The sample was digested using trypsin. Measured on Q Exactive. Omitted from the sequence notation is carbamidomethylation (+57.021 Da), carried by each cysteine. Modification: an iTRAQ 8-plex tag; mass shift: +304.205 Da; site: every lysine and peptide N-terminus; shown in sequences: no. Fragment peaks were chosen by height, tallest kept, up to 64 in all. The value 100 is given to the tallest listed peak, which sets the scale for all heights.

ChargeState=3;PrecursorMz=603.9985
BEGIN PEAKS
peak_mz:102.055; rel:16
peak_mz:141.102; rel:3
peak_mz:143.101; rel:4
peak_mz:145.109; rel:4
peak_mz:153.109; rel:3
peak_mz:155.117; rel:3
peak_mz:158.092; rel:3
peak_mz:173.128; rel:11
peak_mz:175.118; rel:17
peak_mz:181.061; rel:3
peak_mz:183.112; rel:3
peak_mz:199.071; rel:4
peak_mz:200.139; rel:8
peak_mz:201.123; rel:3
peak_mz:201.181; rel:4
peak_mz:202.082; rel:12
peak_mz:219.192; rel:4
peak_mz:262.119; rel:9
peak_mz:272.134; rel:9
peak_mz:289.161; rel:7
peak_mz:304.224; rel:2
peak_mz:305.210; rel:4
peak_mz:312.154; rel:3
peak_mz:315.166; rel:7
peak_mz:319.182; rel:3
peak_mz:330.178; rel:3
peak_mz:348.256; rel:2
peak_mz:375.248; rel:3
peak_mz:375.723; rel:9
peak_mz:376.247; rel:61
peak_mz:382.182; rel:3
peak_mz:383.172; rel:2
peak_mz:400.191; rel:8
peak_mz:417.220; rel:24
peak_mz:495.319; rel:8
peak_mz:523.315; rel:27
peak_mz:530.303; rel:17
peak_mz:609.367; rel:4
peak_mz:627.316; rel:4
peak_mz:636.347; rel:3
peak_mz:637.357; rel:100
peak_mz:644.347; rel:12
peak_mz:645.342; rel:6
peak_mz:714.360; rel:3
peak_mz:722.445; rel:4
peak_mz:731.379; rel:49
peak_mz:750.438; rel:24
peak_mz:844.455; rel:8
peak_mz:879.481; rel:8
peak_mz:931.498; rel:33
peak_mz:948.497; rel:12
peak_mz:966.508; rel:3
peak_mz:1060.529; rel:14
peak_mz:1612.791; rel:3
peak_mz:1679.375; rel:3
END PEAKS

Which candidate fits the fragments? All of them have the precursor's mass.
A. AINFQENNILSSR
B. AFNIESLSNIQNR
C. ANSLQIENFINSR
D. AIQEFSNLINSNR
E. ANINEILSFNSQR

Final answer: B, AFNIESLSNIQNR. Matching the b and y ions to the spectrum gives 4 for A, 15 for B, 3 for C, 3 for D and 2 for E.

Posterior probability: 90%
Peak identities:
mz,ion
102.055,imm. E
158.092,y1-NH3
173.128,int. SL-CO
175.118,y1
183.112,int. SL-H2O
201.123,int. SL
202.082,int. SN
262.119,int. FN
272.134,y2-NH3
289.161,y2
305.210,intact tag
315.166,int. LSN
348.256,a1
376.247,b1
400.191,y3-NH3
417.220,y3
495.319,a2
523.315,b2
530.303,y4
609.367,a3
627.316,y5-NH3
637.357,b3
644.347,y5
714.360,y6-NH3
722.445,a4
731.379,y6
750.438,b4
844.455,y7
879.481,b5
931.498,y8
948.497,b6-H2O
966.508,b6
1060.529,y9